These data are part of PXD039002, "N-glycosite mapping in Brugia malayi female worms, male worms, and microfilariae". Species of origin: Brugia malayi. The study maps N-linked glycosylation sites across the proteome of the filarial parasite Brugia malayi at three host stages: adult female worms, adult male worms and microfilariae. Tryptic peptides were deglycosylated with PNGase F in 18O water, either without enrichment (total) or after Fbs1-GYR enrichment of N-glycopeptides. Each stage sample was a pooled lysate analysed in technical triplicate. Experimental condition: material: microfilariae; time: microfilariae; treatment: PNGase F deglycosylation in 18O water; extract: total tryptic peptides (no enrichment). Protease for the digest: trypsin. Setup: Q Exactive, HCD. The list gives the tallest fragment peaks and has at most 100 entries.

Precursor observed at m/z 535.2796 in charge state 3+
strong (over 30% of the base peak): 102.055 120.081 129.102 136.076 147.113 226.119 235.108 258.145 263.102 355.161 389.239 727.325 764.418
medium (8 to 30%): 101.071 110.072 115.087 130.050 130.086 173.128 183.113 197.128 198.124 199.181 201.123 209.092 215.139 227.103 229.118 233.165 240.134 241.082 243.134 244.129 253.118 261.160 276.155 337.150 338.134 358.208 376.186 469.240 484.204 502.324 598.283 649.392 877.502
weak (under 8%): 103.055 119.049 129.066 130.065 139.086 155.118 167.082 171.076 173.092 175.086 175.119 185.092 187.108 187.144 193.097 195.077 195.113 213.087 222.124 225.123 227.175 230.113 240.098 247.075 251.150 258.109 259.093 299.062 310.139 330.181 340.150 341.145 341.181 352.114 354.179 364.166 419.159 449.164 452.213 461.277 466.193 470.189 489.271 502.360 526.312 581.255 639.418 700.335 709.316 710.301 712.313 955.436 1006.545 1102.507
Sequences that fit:
#1 KDPQEELDFIIEK, 0.99
Calculated mass: 1602.8141 Da
Error: +1.8 ppm
Intensity explained: 73%
Bond coverage: 11 of 12
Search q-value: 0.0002
Protein match: Bm2512 (bma-tppp-1, A0A0J9Y5E9)
Protein's organism: Brugia malayi
Ion assignments:
ion	m/z
F immonium	120.081
b2-H2O	226.119
y1-H2O	129.102
E immonium	102.055
y6	764.418
b6	727.325
y2-H2O	258.145
int(DF-CO)	235.108
y3	389.239
int(DF)	263.102
y1	147.113
b6-H2O^2+	355.161
b2	244.129
int(LDF)	376.186
y2	276.155
b5	598.283
y1-NH3	130.086
b4	469.240
y5	649.392
y4	502.324
y7	877.502
int(EE-H2O)	241.082
int(FI-CO)	233.165
int(LD)	229.118
int(FI)	261.160
int(EL-CO)	215.139
int(PQEE)	484.204
Q immonium	101.071
int(II-CO)	199.181
int(LD-CO)	201.123
int(EL)	243.134
b2-NH3	227.103
int(II)	227.175
b3	341.181
int(DP)	213.087
b8	955.436
int(LDFI)	489.271
int(EE)	259.093
int(EL-H2O)	225.123
int(DPQE)	470.189
int(QE)	258.109
int(QE-CO)	230.113
b4-NH3	452.213
b5-NH3	581.255
b6-NH3	710.301
b6-H2O	709.316
int(PQEELD)	712.313
int(DPQ)	341.145
b9	1102.507
b6^2+	364.166
y8	1006.545
int(DP-CO)	185.092
int(QE-H2O)	240.098